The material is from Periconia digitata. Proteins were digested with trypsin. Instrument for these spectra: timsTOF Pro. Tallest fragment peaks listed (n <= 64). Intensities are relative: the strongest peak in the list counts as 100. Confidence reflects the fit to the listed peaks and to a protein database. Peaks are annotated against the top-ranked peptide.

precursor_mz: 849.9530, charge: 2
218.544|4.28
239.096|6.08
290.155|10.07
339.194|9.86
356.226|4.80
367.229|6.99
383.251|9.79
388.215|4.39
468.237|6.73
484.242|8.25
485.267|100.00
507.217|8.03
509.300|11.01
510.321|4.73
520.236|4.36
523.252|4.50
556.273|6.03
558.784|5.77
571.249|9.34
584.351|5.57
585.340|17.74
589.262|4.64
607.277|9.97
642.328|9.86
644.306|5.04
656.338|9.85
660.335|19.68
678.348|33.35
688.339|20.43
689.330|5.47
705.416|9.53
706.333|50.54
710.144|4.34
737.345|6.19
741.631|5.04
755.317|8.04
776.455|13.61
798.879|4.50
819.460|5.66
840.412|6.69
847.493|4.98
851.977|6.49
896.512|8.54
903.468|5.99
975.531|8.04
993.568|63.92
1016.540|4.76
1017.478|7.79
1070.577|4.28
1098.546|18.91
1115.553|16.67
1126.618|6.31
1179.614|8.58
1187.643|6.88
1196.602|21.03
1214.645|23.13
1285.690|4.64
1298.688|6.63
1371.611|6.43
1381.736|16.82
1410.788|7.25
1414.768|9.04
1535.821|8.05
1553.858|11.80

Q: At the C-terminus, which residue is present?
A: Glutamine (Q).

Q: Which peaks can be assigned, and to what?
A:
  367.229 internal VPVA
  388.215 y4
  468.237 y5-NH3
  485.267 y5
  520.236 b5
  589.262 b6-H2O
  607.277 b6
  688.339 b7-H2O
  706.333 b7
  896.512 y9
  993.568 y10
  1098.546 b11-NH3
  1115.553 b11
  1196.602 b12-H2O
  1214.645 b12
  1535.821 b16-NH3

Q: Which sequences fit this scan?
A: SLGFDSVPVNVVPVAAQ (very high, 99%)